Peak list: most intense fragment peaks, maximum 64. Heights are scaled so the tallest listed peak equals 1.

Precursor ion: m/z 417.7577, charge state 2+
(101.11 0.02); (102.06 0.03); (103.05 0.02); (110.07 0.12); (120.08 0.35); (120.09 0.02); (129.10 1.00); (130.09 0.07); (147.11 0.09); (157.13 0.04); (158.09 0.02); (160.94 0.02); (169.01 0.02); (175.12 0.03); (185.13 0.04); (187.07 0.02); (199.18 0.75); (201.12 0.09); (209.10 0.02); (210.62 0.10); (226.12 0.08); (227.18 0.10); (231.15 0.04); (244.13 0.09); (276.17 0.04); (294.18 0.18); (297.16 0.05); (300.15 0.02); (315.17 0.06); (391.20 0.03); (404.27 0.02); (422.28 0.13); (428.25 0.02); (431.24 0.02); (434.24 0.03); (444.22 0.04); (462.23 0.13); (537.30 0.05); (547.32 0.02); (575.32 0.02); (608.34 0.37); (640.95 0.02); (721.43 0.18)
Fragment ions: 101.11 -> Imm-K; 120.08 -> Imm-F; 129.10 -> y1-H2O; 130.09 -> y1-NH3; 147.11 -> y1; 157.13 -> internal LA-CO; 185.13 -> internal LA; 187.07 -> internal AD; 199.18 -> a2; 227.18 -> b2; 244.13 -> internal DK; 276.17 -> y2-H2O; 294.18 -> y2; 300.15 -> internal LAD; 315.17 -> internal ADK; 391.20 -> internal DKF; 422.28 -> y3; 428.25 -> internal LADK; 462.23 -> internal ADKF; 537.30 -> y4; 608.34 -> y5; 721.43 -> y6
Best match: LLADKFK (firm, 99%)
Mods: none | Monoisotopic mass: 833.5011 Da | Precursor mass error: -0.3 ppm | Intensity explained: 82% | Cleavages seen: 6 of 6 | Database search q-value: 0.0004 | Source protein: Large ribosomal subunit protein uL4 (rplD, Q0K620) | Observed mass: 833.501 Da

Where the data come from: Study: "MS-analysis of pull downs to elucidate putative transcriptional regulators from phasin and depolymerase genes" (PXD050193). The sample was prepared from Cupriavidus necator H16. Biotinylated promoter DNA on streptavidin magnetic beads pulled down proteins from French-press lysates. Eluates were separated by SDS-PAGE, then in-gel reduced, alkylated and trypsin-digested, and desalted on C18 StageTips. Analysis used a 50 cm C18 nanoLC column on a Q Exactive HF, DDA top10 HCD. Sample conditions: strain: Re2058/pCB113 (derived from H16); material: promoter pull-down eluate from crude protein extract; medium: mineral salts medium with canola oil and urea; treatment: promoter DNA pull-down. Enzyme used for proteolysis: trypsin. Spectra from Q Exactive HF. Where isotope peaks gave a fragment's charge, it was converted to its singly charged m/z.